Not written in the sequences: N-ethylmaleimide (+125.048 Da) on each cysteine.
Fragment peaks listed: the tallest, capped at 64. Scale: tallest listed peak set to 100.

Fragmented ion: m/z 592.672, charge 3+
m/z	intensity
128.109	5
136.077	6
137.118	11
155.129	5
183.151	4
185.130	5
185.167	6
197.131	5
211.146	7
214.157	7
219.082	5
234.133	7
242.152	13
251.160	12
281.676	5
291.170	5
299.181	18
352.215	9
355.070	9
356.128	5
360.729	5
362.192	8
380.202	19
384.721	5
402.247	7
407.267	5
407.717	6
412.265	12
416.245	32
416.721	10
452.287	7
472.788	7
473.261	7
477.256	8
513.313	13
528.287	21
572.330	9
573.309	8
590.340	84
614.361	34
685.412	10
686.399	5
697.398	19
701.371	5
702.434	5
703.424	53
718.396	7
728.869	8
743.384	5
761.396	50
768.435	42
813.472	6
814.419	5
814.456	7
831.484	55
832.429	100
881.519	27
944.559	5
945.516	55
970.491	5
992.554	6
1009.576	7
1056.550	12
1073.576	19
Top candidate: NK[+8.0142]EPLIQIAM[+15.9949]TTLGSK[+8.0142] 99%
PTMs: a heavy SILAC label on K2, oxidation on M10 and a heavy SILAC label on K16 | Formula: C64[13C]12H134N16[15N]4O25S | Theoretical neutral mass: 1774.9834 Da | Share of listed intensity explained: 90% | Neutral mass: 1774.994 Da | Stretches of unproven order: N1-K2, G14-S15
Ion assignments:
137.118	y1-H2O
155.129	y1
183.151	internal PL-CO
185.130	internal IA
211.146	internal PL
214.157	internal IQ-CO
219.082	internal AM[+15.9949]
234.133	b2-NH3
242.152	internal IQ
251.160	b2
299.181	y3
352.215	b6²⁺
362.192	b3-H2O
380.202	b3
384.721	y8-CH4SO²⁺
407.717	y8-H2O²⁺
412.265	y4
416.245	b7²⁺
416.721	y8²⁺
452.287	internal PLIQ
472.788	b8²⁺
473.261	y9²⁺
477.256	b4
513.313	y5
528.287	y10-H2O²⁺
572.330	b5-H2O
573.309	b5-NH3
590.340	b5
614.361	y6
685.412	b6-H2O
686.399	b6-NH3
697.398	y7-CH4SO
703.424	b6
743.384	y7-H2O
761.396	y7
768.435	y8-CH4SO
813.472	b7-H2O
814.419	y8-H2O
814.456	b7-NH3
831.484	b7
832.429	y8
881.519	y9-CH4SO
944.559	b8
945.516	y9
1009.576	y10-CH4SO
1056.550	y10-NH3
1073.576	y10

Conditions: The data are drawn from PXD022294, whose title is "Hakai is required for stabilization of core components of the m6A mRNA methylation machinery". Source species: Drosophila melanogaster. Protein cleavage by trypsin. Which instrument and fragmentation? Q Exactive Plus and HCD.